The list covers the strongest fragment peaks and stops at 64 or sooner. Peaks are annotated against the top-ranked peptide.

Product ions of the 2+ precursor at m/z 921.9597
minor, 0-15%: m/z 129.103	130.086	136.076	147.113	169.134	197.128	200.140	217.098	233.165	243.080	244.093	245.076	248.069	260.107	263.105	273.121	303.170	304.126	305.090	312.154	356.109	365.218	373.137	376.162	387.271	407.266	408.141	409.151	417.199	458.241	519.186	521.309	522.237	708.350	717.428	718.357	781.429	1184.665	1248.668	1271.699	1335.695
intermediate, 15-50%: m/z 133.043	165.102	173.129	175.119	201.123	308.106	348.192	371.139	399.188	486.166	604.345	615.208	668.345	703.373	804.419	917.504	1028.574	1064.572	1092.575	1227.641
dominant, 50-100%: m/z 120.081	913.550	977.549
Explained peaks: 147.11 -> y1, 407.27 -> y3, 521.31 -> y4, 668.35 -> y5, 781.43 -> y6, 977.55 -> y8, 1092.58 -> y9, 1248.67 -> y11, 1335.70 -> y12, 201.12 -> b2, 348.19 -> b3, 129.10 -> y1-H2O, 130.09 -> y1-NH3, 604.35 -> y5-CH4SO, 717.43 -> y6-CH4SO, 913.55 -> y8-CH4SO, 1028.57 -> y9-CH4SO, 1184.67 -> y11-CH4SO, 1271.70 -> y12-CH4SO, 173.13 -> a2, 305.09 -> internal-C[Carbamidomethyl]SG, 312.15 -> internal-VDP, 522.24 -> internal-IM[Oxidation]NF, 718.36 -> internal-PVIM[Oxidation]NF, 120.08 -> imm F, 133.04 -> imm C(cam)
Assignment: SLFC[Carbamidomethyl]SGVDPVIM[Oxidation]NFIK
Certainty: 0.90
Not ruled out: SIFC[Carbamidomethyl]SGVDPVIM[Oxidation]NFIK (0.10)
I/L variants: identical fragment masses.
Theoretical neutral mass: 1841.9056 Da | Mass error: -0.4 ppm | Bond coverage: 11 of 15 | Stretches of unproven order: S1-L2, G6-V7, P9-V10, F14-I15

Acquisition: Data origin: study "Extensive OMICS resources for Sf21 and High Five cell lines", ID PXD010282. Organisms in this study: Spodoptera frugiperda and Trichoplusia ni. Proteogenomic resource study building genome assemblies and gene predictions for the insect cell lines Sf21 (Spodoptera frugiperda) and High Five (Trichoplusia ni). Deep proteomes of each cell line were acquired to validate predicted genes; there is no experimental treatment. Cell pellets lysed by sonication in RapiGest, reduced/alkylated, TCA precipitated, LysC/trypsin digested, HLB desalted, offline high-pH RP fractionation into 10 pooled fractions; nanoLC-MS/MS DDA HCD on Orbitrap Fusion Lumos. Sample conditions: strain: Sf21; material: cells; extract: tryptic peptides, high pH reversed-phase prefractionated; method: MaxQuant Andromeda peak list, HCD FTMS. Digestion protease: trypsin. Multiply charged fragments may be listed at their singly charged m/z, since the data were charge-deconvoluted.